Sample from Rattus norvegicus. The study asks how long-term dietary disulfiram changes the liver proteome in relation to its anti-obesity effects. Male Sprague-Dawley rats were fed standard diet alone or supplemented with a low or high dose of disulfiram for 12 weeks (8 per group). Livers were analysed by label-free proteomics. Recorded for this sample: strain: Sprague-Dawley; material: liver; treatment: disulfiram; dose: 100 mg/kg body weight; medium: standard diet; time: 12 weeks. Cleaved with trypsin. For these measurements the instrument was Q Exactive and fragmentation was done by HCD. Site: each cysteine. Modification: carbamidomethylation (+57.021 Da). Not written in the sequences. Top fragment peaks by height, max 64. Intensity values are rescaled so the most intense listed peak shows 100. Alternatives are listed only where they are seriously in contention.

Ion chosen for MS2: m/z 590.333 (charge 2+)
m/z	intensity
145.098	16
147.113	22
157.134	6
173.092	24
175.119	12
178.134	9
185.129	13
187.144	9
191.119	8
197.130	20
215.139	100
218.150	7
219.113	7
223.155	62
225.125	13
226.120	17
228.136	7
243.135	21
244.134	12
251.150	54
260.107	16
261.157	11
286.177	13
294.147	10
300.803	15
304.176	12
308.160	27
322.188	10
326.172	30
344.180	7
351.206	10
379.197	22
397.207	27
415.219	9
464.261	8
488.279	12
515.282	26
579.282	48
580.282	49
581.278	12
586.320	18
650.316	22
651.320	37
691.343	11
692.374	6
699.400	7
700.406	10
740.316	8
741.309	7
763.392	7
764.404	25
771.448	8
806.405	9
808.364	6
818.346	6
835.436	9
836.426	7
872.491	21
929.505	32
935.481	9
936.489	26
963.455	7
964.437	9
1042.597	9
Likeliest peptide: HLAAALDNLNK, probability 0.90
Modifications: none
Calculated mass: 1178.6408 Da
Cleavages seen: 8 of 10
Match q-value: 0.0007
Observed mass: 1178.651 Da
Residues whose order the peaks leave open: L6-D7
Explained peaks: y1 = 147.113; y2 = 261.157; y4 = 488.279; y9 = 929.505; y10 = 1042.597; b2 = 251.150; b3 = 322.188; b5 = 464.261; b7 = 692.374; b8 = 806.405; b3-H2O = 304.176; a2 = 223.155
Another precursor seems to contribute: EITALAPSTM[Oxidation]K, charge 2, m/z 589.31; its peaks: b2 = 243.135; y2 = 294.147; b3 = 344.180; b4 = 415.219; y5 = 579.282; y6 = 650.316; y9 = 935.481